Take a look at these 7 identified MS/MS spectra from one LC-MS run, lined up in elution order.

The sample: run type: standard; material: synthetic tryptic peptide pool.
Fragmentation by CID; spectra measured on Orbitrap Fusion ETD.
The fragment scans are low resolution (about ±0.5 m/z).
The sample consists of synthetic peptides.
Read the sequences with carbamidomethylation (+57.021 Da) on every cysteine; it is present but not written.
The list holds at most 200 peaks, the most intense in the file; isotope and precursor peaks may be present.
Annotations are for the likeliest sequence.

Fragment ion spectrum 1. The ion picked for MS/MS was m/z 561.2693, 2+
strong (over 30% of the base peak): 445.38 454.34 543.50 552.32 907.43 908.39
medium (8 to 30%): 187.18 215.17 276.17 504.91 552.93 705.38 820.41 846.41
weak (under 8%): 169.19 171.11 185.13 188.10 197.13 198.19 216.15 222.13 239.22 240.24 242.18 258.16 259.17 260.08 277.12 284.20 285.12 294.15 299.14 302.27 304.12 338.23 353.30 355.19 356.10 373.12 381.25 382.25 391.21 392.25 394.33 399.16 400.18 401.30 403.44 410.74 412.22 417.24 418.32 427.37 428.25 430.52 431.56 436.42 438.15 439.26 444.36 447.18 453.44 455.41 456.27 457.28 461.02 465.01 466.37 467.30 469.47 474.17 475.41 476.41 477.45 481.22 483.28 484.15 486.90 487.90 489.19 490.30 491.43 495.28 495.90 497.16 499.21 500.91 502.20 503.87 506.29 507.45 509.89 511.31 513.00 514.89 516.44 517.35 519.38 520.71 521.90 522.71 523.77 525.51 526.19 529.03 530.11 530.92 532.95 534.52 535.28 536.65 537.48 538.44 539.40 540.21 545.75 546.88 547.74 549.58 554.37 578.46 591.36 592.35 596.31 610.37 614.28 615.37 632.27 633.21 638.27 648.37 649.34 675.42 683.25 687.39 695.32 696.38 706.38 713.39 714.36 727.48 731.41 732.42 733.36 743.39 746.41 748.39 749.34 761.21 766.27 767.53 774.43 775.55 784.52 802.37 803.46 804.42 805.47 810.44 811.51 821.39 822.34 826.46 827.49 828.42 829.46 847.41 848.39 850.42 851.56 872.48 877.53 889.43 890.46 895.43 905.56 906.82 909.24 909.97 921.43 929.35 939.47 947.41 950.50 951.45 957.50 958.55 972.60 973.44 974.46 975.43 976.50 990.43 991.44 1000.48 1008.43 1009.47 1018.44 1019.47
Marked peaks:
y2 276.17
y3 391.21
y4 490.30
y5 591.36
y6 648.37
y7 705.38
y8 820.41
y9 907.43
y9^2+ 454.34
y10 1008.43
y10^2+ 504.91
b2 215.17
b4 417.24
b5 474.17
b7 632.27
b9 846.41
b10 975.43
y2-18 258.16
y9-18 889.43
y9-18^2+ 445.38
b2-18 197.13
b3-18 284.20
b7-18 614.28
b9-18 828.42
a2 187.18
precursor-18^2+ 552.32
y3 isotope 392.25
b4 isotope 418.32
y4 isotope 491.43
y5 isotope 592.35
b7-18 isotope 615.37
b7 isotope 633.21
y6 isotope 649.34
y7 isotope 706.38
y8 isotope 821.39
b9-18 isotope 829.46
b9 isotope 847.41
y9 isotope 908.39
b10 isotope 976.50
y10 isotope 1009.47
Call: LTSN(deam)GGTVDEK, 0.99
Mods: deamidation on N4
Error: -0.7 ppm
Intensity explained: 64%
Bonds covered: 10 of 10

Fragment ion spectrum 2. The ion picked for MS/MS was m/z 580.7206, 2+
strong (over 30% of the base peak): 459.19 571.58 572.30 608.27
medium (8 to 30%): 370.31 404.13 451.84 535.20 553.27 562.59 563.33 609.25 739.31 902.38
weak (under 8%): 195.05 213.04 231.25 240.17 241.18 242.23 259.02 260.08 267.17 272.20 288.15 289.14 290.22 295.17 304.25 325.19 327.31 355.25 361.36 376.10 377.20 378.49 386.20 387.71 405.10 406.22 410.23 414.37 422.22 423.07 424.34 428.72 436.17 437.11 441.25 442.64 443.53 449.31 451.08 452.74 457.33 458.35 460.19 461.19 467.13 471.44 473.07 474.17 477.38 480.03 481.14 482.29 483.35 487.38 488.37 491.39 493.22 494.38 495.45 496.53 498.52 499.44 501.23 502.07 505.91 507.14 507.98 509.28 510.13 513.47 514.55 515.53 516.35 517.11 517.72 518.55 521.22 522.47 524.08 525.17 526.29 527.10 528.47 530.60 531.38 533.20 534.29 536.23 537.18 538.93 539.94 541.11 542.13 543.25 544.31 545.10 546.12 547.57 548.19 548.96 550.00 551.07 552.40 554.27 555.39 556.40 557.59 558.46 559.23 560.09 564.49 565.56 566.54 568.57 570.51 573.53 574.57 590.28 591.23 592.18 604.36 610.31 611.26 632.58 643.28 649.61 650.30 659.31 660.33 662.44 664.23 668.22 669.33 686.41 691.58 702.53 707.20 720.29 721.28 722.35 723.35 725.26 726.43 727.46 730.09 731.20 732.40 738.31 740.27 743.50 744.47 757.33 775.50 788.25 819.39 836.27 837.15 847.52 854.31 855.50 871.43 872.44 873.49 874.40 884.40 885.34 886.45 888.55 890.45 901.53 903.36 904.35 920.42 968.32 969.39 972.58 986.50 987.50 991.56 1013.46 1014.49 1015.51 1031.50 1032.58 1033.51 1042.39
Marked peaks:
y2 289.14
y3 436.17
y4 493.22
y5 608.27
y6 739.31
y6^2+ 370.31
y7 902.38
y7^2+ 451.84
y8 1031.50
b2 259.02
b3 422.22
b4 553.27
y5-18 590.28
y5-17 591.23
b2-18 241.18
b3-18 404.13
b4-18 535.20
b6-18 707.20
b7-18 854.31
precursor-18^2+ 571.58
b3-18 isotope 405.10
b3 isotope 423.07
y3 isotope 437.11
y4 isotope 494.38
b4-18 isotope 536.23
b4 isotope 554.27
y5-17 isotope 592.18
y5 isotope 609.25
y6 isotope 740.27
b7-18 isotope 855.50
y7 isotope 903.36
y8 isotope 1032.58
Call: EEYMN(deam)GM(ox)NR, 0.98
Mods: deamidation on N5 and oxidation on M7
Error: -0.7 ppm
Intensity explained: 59%
Bonds covered: 7 of 8

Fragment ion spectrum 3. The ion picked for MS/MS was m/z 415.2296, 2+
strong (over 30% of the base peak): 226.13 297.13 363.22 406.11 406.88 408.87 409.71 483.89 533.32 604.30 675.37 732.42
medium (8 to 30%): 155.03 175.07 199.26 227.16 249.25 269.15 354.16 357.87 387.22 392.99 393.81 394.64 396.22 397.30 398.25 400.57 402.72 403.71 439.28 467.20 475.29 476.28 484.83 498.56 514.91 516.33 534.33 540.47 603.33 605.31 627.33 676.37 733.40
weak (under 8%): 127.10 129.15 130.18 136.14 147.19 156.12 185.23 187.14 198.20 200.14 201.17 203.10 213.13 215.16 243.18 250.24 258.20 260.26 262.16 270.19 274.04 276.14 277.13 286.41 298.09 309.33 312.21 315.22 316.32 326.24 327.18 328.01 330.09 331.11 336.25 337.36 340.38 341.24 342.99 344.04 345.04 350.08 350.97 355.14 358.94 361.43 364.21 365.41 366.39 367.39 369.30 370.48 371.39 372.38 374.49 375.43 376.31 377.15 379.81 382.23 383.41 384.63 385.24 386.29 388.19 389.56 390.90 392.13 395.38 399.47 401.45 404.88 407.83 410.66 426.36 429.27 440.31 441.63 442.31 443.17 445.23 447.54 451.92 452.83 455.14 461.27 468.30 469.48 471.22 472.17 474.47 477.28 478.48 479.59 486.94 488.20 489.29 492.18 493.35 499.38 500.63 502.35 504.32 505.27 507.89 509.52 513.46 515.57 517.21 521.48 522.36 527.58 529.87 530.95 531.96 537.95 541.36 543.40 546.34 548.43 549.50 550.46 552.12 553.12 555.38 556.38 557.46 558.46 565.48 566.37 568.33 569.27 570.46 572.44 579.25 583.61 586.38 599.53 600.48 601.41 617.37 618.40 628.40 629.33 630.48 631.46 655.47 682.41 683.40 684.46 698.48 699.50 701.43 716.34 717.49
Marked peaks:
y1 175.07
y2 262.16
y3 363.22
y4 476.28
y5 533.32
y6 604.30
y7 675.37
y8 732.42
b2 155.03
b3 226.13
b4 297.13
b5 354.16
b6 467.20
b7 568.33
a4 269.15
a6 439.28
a8 627.33
precursor-18^2+ 406.11
b5 isotope 355.14
y3 isotope 364.21
b6 isotope 468.30
y4 isotope 477.28
y5 isotope 534.33
y6 isotope 605.31
y7 isotope 676.37
y8 isotope 733.40
Call: PGAAGLTSR, 0.99
Mods: none
Error: -0.9 ppm
Intensity explained: 40%
Bonds covered: 8 of 8

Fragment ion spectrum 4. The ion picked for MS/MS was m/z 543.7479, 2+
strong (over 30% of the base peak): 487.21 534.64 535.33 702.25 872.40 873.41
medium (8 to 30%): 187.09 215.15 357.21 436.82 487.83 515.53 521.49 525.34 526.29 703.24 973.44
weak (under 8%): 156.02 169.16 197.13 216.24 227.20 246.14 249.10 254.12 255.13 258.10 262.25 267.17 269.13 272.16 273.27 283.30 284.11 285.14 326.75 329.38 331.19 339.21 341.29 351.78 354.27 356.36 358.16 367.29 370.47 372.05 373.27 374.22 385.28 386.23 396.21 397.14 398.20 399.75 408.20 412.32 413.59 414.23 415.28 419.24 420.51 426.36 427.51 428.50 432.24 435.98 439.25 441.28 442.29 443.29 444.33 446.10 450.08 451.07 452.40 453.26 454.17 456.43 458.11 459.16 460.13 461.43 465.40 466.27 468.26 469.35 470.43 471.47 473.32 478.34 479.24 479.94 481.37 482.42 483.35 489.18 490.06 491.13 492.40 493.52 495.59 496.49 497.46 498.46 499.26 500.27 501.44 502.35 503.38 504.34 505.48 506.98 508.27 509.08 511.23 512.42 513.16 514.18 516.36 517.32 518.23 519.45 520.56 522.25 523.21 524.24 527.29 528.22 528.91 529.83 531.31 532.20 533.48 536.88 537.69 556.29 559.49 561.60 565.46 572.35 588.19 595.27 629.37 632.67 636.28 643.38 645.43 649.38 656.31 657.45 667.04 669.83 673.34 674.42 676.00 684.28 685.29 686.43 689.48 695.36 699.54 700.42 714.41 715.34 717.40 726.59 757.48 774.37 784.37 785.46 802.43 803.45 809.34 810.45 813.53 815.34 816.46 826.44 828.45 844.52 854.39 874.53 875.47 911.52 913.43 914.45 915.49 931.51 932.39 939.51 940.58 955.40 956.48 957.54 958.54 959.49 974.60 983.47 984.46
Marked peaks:
y2 285.14
y3 414.23
y5 702.25
y5^2+ 351.78
y6 815.34
y7 872.40
y7^2+ 436.82
y8 973.44
y8^2+ 487.21
b2 215.15
b3 272.16
b4 385.28
b6 673.34
b7 802.43
b8 931.51
y3-18 396.21
y4-18 524.24
y5-17 685.29
b2-18 197.13
b3-18 254.12
b8-17 914.45
a2 187.09
a4 357.21
a5 517.32
precursor-18^2+ 534.64
b4 isotope 386.23
b6 isotope 674.42
y5-17 isotope 686.43
y5 isotope 703.24
b7 isotope 803.45
y6 isotope 816.46
y7 isotope 873.41
b8-17 isotope 915.49
b8 isotope 932.39
y8 isotope 974.60
Call: ITGLCQEEH, 0.99
Mods: only the fixed ones
Error: +0.1 ppm
Intensity explained: 58%
Bonds covered: 7 of 8

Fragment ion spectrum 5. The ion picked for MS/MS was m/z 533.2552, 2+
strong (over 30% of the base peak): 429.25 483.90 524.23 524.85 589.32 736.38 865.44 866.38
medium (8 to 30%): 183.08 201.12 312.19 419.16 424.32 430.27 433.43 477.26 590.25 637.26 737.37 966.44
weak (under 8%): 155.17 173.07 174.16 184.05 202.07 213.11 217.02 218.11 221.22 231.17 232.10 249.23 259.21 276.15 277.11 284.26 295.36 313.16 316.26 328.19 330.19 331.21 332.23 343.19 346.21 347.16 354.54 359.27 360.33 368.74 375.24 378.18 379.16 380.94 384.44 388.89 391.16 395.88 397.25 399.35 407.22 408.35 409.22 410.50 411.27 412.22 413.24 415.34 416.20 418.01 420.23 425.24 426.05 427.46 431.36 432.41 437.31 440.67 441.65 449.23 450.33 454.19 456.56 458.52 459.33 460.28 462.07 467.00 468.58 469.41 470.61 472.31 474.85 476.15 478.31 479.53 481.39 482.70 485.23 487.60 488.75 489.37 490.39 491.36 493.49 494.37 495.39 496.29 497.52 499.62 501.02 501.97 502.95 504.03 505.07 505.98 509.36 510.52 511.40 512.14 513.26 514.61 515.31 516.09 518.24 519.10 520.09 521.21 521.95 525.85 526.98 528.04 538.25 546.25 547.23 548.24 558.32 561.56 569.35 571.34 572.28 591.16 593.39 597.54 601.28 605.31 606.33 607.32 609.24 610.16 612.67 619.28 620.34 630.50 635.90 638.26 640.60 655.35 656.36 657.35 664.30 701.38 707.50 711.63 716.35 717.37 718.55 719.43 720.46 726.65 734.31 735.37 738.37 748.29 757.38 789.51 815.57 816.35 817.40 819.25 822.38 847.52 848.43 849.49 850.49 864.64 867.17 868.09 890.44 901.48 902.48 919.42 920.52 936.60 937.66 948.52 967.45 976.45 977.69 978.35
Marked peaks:
y4 429.25
y5 589.32
y6 736.38
y7 865.44
y7^2+ 433.43
y8 966.44
y8^2+ 483.90
b2 201.12
b3 330.19
b4 477.26
b5 637.26
b8 919.42
y4-17 412.22
y7-18 847.52
y7-18^2+ 424.32
b2-18 183.08
b3-18 312.19
b4-18 459.33
b5-18 619.28
a2 173.07
a4 449.23
a5 609.24
precursor-18^2+ 524.23
y4-17 isotope 413.24
y4 isotope 430.27
b4 isotope 478.31
y5 isotope 590.25
b5-18 isotope 620.34
b5 isotope 638.26
y6 isotope 737.37
y7 isotope 866.38
b8 isotope 920.52
y8 isotope 967.45
Call: VTEFCPNAK, 0.99
Mods: only the fixed ones
Error: -0.2 ppm
Intensity explained: 75%
Bonds covered: 6 of 8

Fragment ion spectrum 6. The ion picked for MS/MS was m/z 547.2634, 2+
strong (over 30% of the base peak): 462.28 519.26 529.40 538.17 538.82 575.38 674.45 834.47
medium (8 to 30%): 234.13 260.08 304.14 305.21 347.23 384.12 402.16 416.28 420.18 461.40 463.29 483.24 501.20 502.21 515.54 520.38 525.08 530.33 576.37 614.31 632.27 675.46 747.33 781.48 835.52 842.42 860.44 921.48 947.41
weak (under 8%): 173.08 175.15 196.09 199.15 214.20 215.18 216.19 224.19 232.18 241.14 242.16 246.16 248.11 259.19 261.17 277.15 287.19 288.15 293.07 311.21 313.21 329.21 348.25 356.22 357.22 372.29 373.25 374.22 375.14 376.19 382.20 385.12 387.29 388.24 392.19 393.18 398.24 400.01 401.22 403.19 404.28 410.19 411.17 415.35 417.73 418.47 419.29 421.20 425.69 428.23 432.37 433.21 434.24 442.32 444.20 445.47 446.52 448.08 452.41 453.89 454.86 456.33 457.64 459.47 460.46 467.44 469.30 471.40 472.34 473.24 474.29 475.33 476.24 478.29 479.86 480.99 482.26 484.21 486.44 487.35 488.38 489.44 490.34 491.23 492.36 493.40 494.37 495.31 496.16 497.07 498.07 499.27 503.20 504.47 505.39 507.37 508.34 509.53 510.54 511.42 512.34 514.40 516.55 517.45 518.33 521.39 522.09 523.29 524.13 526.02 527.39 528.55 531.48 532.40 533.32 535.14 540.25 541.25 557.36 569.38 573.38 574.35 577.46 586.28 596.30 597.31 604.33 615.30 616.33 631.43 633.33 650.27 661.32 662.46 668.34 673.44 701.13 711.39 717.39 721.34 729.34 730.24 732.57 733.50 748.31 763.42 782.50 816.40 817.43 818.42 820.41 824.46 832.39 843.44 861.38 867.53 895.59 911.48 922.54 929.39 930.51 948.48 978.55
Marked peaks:
y2 234.13
y3 347.23
y4 462.28
y5 575.38
y6 674.45
y7 834.47
y8 921.48
y8^2+ 461.40
y9 978.55
b2 173.08
b3 260.08
b4 420.18
b5 519.26
b6 632.27
b7 747.33
b8 860.44
b9 947.41
b4-18 402.16
b5-18 501.20
b6-18 614.31
b7-18 729.34
b8-18 842.42
b9-18 929.39
a4 392.19
precursor-18^2+ 538.17
b4 isotope 421.20
y4 isotope 463.29
b5 isotope 520.38
y5 isotope 576.37
b6 isotope 633.33
y6 isotope 675.46
b7 isotope 748.31
y7 isotope 835.52
b8 isotope 861.38
y8 isotope 922.54
b9 isotope 948.48
Call: N(deam)GSCVLDLSK, 0.98
Mods: deamidation on N1
Error: +0.1 ppm
Intensity explained: 52%
Bonds covered: 9 of 9

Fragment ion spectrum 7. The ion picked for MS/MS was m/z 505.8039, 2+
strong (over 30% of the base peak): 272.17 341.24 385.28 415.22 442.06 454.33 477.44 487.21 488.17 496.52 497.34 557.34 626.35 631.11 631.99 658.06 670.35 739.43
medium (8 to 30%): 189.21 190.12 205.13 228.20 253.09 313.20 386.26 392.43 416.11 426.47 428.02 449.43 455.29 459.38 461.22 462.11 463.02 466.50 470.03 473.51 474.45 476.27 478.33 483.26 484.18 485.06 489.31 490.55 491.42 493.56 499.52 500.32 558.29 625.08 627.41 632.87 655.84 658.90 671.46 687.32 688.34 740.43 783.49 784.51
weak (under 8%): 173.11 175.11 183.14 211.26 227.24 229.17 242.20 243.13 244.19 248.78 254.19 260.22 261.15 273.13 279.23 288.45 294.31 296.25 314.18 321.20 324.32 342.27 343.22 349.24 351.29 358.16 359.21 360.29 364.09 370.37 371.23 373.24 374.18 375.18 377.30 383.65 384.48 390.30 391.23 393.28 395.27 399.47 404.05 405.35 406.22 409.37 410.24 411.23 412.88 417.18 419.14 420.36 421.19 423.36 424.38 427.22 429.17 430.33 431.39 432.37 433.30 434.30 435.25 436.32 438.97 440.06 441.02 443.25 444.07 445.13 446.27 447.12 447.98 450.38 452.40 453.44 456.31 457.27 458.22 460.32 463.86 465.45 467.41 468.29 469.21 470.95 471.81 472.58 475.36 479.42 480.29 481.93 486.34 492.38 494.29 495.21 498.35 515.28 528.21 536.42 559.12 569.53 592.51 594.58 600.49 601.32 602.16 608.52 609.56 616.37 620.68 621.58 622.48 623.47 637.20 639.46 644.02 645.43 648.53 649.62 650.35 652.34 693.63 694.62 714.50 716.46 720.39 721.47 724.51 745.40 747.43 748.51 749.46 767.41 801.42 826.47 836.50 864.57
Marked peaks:
y1 175.11
y2 272.17
y3 385.28
y5 557.34
y6 670.35
y7 783.49
y7^2+ 392.43
y8^2+ 442.06
y9^2+ 477.44
b3 228.20
b4 341.24
b5 454.33
b7 626.35
b8 739.43
b9 836.50
b5-18 436.32
b8-18 721.47
a4 313.20
precursor-18^2+ 496.52
y3 isotope 386.26
b5 isotope 455.29
y5 isotope 558.29
b7 isotope 627.41
y6 isotope 671.46
b8 isotope 740.43
y7 isotope 784.51
Call: GAVLIN(deam)GLPR, 0.98
Mods: deamidation on N6
Error: +1.2 ppm
Intensity explained: 32%
Bonds covered: 8 of 9